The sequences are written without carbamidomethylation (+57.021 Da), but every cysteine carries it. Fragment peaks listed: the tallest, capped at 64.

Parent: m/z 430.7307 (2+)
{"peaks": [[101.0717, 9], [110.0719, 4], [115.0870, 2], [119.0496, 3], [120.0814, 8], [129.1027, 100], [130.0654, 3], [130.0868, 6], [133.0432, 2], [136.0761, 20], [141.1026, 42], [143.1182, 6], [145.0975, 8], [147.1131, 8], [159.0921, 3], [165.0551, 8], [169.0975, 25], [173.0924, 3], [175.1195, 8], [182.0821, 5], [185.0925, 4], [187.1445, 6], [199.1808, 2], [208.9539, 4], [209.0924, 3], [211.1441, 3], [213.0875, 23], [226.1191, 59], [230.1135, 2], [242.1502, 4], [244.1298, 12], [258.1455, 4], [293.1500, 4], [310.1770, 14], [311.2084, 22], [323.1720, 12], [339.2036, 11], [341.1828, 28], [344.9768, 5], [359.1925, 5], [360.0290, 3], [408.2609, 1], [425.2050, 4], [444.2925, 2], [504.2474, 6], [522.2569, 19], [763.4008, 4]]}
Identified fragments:
ion	m/z
y1+ +Y	182.0821
y2+ +K	310.1770
y3+ +D	425.2050
y4+ +P	522.2569
y7+ +AGL	763.4008
b2+ +PA	169.0975
b3+ +G	226.1191
b4+ +L	339.2036
y2-NH3+	293.1500
y4-H2O+	504.2474
a2+	141.1026
a4+	311.2084
int(AGL)	242.1502
int(PDK)	341.1828
imm(Y)	136.0761
Matches: {"PAGLPDKY": 0.99}
PTMs: none
Monoisotopic mass: 859.4440 Da
Error: +3.3 ppm
Matched intensity: 50%
Bonds covered: 7 of 7
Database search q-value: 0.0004
From protein: Serum amyloid A protein (LOC102150143, F6ZPQ6)
Position in protein: 121-128
Protein's organism: Equus caballus
Measured neutral mass: 859.447 Da

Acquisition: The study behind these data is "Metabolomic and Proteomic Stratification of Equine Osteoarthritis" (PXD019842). The sample originates from Equus caballus. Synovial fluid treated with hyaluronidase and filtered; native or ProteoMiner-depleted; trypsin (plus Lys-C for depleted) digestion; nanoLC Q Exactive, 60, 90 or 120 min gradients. Recorded for this sample: material: synovial fluid; extract: native (no depletion). The proteins had been digested by trypsin. Spectra from Q Exactive.